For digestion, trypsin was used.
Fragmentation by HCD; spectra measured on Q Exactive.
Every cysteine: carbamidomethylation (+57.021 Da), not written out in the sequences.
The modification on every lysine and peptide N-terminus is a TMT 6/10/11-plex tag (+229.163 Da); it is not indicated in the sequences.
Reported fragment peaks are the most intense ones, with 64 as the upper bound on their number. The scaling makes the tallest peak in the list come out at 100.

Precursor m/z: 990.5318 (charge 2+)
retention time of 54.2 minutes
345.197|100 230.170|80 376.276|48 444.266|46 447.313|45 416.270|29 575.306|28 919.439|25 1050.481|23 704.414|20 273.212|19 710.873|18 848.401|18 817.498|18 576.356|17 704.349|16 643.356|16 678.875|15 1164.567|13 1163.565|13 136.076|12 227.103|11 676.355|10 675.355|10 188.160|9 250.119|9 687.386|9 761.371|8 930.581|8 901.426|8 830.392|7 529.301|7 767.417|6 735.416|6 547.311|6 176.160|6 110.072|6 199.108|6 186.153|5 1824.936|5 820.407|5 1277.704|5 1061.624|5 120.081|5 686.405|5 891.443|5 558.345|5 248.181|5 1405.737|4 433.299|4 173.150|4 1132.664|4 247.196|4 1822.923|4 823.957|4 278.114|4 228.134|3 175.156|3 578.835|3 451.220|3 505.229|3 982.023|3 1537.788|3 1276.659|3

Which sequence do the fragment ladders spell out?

In neutral form, the 2+ precursor at m/z 990.5318 has a mass of 1979.049 Da.

Starting from water plus a proton (19.018), the y series reads from the C-terminus:
y1 376.276: +357.258 = K(+229.16)
y2 447.313: +71.037 = A
y3 576.356: +129.043 = E
y4 704.414: +128.058 = Q
y5 817.498: +113.084 = L/I
y6 930.581: +113.083 = L/I
y7 1061.624: +131.043 = M
y8 1132.664: +71.040 = A
Remaining mass between the last y ion and MH+: 847.39 = a stretch that the mass alone does not identify

b-ion series, N-terminus onward, starting at 1.007 (a proton):
b1 345.197: +344.190 = D with the terminal +229.16
b2 444.266: +99.069 = V
b3 575.306: +131.040 = M
b4 704.349: +129.043 = E
b5 761.371: +57.022 = G
b6 848.401: +87.030 = S
b7 919.439: +71.038 = A
b8 1050.481: +131.042 = M
b9 1163.565: +113.084 = L/I
b10 1276.659: +113.094 = L/I

Matched peptide: DVMEGSAMLIQEAK. Calculated mass: 1979.047 Da. The masses do not tell L from I, so that choice is not read from the ladders.

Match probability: 99%
Peak identities: y1 +K at 376.276, y2 +A at 447.313, y3 +E at 576.356, y4 +Q at 704.414, y5 +I at 817.498, y6 +L at 930.581, y7 +M at 1061.624, y8 +A at 1132.664, b1 +D at 345.197, b2 +V at 444.266, b3 +M at 575.306, b4 +E at 704.349, b5 +G at 761.371, b6 +S at 848.401, b7 +A at 919.439, b8 +M at 1050.481, b9 +L at 1163.565, b10 +I at 1276.659, y3-H2O at 558.345, y4-H2O at 686.405, y4-NH3 at 687.386, b6-H2O at 830.392, b7-H2O at 901.426, a2 at 416.270, a3 at 547.311, a4 at 676.355, a6 at 820.407, a7 at 891.443, parent-NH3++ at 982.023, whole tag at 230.170, b9 isotope at 1164.567